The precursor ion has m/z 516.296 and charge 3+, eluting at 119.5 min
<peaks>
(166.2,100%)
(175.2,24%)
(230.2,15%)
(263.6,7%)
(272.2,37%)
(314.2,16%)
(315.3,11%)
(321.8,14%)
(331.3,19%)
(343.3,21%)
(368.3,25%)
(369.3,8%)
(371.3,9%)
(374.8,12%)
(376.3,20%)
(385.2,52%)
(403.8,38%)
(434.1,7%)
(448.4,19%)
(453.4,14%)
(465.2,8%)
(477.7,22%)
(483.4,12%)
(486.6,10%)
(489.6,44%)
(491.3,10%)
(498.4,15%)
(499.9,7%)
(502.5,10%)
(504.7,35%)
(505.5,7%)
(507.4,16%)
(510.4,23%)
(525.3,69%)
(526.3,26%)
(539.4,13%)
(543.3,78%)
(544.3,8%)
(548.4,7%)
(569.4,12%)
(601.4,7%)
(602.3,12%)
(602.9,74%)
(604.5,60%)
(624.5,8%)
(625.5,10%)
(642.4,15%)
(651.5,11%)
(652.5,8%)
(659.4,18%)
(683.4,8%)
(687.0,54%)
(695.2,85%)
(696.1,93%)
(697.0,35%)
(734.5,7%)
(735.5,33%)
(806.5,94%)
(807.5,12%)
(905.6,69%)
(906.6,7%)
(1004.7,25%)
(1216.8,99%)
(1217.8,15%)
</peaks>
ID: (tmt)-FNLMAVVPDRR, secure
Modified residues: a TMT 6/10/11-plex tag on the N-terminus | Molecular formula: C66[13C]4H116N19[15N]O17S | Calculated monoisotopic mass: 1545.8653 Da | Share of listed intensity explained: 52% | Bonds covered: 8 of 10 | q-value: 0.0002 | Protein: Ubiquitin carboxyl-terminal hydrolase BAP1 (BAP1, Q92560) | Protein positions: 228-238 | Observed mass: 1545.866 Da
Ions assigned: 166.2 [y_2²⁺] | 1216.8 [b_9] | 806.5 [b_5] | 543.3 [y_4] | 905.6 [b_6] | 525.3 [y_4-H2O] | 604.5 [b_3] | 687.0 [b_10²⁺] | 403.8 [b_5²⁺] | 735.5 [b_4] | 1004.7 [b_7] | 175.2 [y_1] | 510.4 [parent-H2O³⁺] | 331.3 [y_2] | 314.2 [y_2-NH3] | 642.4 [y_5] | 1217.8 [b_9 isotope] | 321.8 [y_5²⁺] | 453.4 [b_6²⁺] | 807.5 [b_5 isotope] | 491.3 [b_2] | 625.5 [y_5-NH3] | 371.3 [y_6²⁺] | 544.3 [y_4 isotope] | 624.5 [y_5-H2O] | 906.6 [b_6 isotope]

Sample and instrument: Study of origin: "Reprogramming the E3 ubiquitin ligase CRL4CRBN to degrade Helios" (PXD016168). Organism(s): Homo sapiens. The sample: run type: fraction series; strain: Jurkat; material: cells; health: T-cell acute lymphoblastic leukemia cell line; time: 4 hours; tmt channels: vehicle (DMSO) x3, ALV1 1 µM, ALV2 1 µM; fraction: 16. The protease used was trypsin. Peptides were fragmented with CID and the spectra were recorded on Orbitrap Fusion Lumos. Expect fragment mass errors of up to 0.5 m/z.